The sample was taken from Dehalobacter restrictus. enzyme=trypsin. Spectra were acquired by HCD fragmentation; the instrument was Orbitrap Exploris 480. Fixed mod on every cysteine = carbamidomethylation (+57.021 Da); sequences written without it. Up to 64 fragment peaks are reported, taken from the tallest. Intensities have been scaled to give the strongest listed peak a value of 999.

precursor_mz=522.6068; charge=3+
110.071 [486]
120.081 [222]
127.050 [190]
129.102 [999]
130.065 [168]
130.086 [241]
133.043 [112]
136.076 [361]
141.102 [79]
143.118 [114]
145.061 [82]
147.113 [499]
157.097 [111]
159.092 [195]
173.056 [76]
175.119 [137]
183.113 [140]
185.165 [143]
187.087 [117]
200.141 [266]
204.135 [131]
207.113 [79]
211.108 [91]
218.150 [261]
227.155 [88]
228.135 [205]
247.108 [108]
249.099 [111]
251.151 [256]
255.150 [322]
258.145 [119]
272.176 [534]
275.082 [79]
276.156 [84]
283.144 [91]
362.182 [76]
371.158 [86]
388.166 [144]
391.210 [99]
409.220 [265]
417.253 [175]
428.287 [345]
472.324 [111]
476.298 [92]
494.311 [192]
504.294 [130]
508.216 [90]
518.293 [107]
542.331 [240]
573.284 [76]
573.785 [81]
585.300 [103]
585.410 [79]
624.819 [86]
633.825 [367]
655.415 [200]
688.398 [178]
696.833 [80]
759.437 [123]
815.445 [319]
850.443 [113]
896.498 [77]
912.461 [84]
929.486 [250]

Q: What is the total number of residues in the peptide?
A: 15 residues.

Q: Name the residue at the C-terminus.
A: K, lysine.

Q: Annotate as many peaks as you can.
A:
  147.113 y1
  218.150 y2
  518.293 y5
  688.398 y7
  759.437 y8
  896.498 y9
  585.300 y12++
  633.825 y13++
  129.102 y1-H2O
  130.086 y1-NH3
  200.141 y2-H2O
  624.819 y13-H2O++
  272.176 a2
  371.158 int. PGTD
  508.216 int. PGTDH
  110.071 imm H
  159.092 imm W

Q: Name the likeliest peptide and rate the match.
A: WLPGTDHAGIATQAK
Probability: 0.99
Not ruled out: -

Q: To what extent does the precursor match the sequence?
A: Error -0.8 ppm vs. calculated m/z 522.6072.